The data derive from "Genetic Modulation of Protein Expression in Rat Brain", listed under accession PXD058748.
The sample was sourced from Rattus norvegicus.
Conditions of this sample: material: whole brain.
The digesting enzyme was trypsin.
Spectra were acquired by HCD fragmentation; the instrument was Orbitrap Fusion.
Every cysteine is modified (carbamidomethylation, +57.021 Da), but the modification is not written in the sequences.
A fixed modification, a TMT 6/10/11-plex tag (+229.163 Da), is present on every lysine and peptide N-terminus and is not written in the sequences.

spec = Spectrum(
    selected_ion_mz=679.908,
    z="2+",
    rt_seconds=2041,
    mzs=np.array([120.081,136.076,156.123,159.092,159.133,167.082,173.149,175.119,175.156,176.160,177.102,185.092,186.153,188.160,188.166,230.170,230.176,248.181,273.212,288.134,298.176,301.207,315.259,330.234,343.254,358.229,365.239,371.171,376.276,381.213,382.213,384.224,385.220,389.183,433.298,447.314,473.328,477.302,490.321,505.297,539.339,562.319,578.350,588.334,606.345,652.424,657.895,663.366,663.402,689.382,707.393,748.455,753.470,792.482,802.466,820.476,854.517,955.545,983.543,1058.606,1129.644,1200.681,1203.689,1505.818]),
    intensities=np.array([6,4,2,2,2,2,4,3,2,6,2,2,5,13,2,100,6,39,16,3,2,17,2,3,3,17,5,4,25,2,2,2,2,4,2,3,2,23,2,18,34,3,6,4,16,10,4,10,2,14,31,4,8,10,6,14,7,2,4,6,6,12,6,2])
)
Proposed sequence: AGFTTIYK
Estimated confidence: 0.99
Chemical formula: C59[13C]8H105N11[15N]2O16 | Calculated mass: 1357.8011 Da | Cleavages seen: 7 of 7 | From protein: Leucine-rich glioma-inactivated protein 1 (Lgi1, Q8K4Y5) | Species: Rattus norvegicus | Order not shown by the fragments: none
Matched peaks:
y1: 376.276
y2: 539.339
y3: 652.424
y4: 753.470
y5: 854.517
y7: 1058.606
b1: 301.207
b2: 358.229
b3: 505.297
b4: 606.345
b5: 707.393
b6: 820.476
b7: 983.543
b4-H2O: 588.334
b5-H2O: 689.382
b6-H2O: 802.466
a1: 273.212
a2: 330.234
a3: 477.302
a4: 578.350
a6: 792.482
a7: 955.545
imm F: 120.081
imm Y: 136.076
whole tag: 230.170